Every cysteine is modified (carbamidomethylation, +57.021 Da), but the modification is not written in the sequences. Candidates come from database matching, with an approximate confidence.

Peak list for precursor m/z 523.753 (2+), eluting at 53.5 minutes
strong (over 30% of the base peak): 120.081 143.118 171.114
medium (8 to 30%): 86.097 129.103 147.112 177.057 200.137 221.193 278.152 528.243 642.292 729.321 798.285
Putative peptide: VAFSNSYMK
Certainty: 99%
Chemical formula: C47H71N11O14S; Bond coverage: 6 of 8; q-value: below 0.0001; From protein: Amino acid ABC transporter, amino acid-binding protein (aatB, A0A0H2ZLG0); Position in protein: 116-124; Precursor neutral mass: 1045.491 Da; Residues the ladder does not order: V1-A2, S6-Y7
Explained peaks:
147.11: y1
278.15: y2
528.24: y4
642.29: y5
729.32: y6
171.11: b2
129.10: y1-H2O
143.12: a2
120.08: Imm-F

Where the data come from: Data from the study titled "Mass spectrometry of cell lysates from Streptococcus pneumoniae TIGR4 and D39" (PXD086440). Species in the dataset: Streptococcus pneumoniae TIGR4 and Streptococcus pneumoniae D39. Enzymatic digestion was performed using trypsin. The instrument in this experiment was Q Exactive HF.